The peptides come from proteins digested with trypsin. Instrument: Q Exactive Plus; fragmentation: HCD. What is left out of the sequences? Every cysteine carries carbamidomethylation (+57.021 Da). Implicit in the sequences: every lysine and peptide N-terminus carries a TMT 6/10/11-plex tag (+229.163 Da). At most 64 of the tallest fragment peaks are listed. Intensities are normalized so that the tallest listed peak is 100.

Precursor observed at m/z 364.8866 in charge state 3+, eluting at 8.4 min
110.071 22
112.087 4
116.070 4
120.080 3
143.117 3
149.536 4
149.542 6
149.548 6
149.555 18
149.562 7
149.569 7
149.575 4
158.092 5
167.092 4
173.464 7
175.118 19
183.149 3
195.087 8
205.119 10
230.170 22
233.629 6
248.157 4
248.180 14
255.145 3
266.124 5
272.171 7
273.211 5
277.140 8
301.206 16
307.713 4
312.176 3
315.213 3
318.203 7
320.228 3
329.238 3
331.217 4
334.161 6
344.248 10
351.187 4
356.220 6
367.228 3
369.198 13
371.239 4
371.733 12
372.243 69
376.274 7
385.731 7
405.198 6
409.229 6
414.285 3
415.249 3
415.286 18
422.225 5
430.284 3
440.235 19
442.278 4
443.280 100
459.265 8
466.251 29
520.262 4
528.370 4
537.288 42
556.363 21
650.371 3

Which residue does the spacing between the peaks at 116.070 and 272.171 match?
The peaks are 156.101 apart, matching arginine (R) with residue mass 156.101.

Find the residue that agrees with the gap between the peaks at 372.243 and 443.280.
The peaks are 71.037 apart, matching alanine (A) with residue mass 71.037.

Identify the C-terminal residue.
P, proline.

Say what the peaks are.
imm H = 110.071, imm R-NH3 = 112.087, y1 = 116.070, internal-GH-CO = 167.092, internal-GH = 195.087, y3^2 = 205.119, cleaved tag = 230.170, y4^2 = 233.629, y2-NH3 = 255.145, internal-AGH = 266.124, y2 = 272.171, a1 = 273.211, b1 = 301.206, a2 = 344.248, internal-GHR = 351.187, b2 = 372.243, y3 = 409.229, a3 = 415.286, internal-AGHR = 422.225, b3 = 443.280, y4 = 466.251, y5-NH3 = 520.262, a4 = 528.370, y5 = 537.288, b4 = 556.363, y6 = 650.371

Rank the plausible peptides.
AAAIAGHRP
Match confidence: near certain
Alternatives: none in contention